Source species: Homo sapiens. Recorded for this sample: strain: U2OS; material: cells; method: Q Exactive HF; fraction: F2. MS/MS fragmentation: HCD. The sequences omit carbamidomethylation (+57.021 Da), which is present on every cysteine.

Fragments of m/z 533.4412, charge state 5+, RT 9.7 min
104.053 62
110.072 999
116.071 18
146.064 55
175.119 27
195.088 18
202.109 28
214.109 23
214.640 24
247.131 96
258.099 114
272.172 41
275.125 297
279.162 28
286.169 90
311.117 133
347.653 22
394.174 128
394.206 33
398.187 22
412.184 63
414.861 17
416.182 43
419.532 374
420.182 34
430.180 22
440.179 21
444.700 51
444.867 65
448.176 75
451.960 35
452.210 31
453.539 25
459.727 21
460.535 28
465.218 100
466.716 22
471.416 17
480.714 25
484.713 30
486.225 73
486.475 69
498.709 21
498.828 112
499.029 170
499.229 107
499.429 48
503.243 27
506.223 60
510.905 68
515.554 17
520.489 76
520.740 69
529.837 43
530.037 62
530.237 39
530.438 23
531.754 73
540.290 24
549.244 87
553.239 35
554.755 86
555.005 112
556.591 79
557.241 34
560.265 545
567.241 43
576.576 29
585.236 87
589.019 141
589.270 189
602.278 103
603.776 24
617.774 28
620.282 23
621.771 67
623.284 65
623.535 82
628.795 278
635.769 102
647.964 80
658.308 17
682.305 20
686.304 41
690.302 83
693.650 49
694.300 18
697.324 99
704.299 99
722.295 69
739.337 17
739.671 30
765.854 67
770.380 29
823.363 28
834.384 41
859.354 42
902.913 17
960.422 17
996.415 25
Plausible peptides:
1. GDHHHHHHHHHHHHQPGIFQR as its M+1 isotope: 0.25
2. GDHHHHHHHHHHHHQPGIFQ[+0.9840]R: 0.15
3. GDHHHHHHHHHHHHQ[+0.9840]PGIFQR: 0.10
Assigned peaks, taking the likeliest candidate: 110.072 immonium H, 530.037 parent-NH3^5 13C, 529.837 parent-NH3^5, 530.237 parent-NH3^5 13C2, 175.119 y1, 530.438 parent-NH3^5 13C3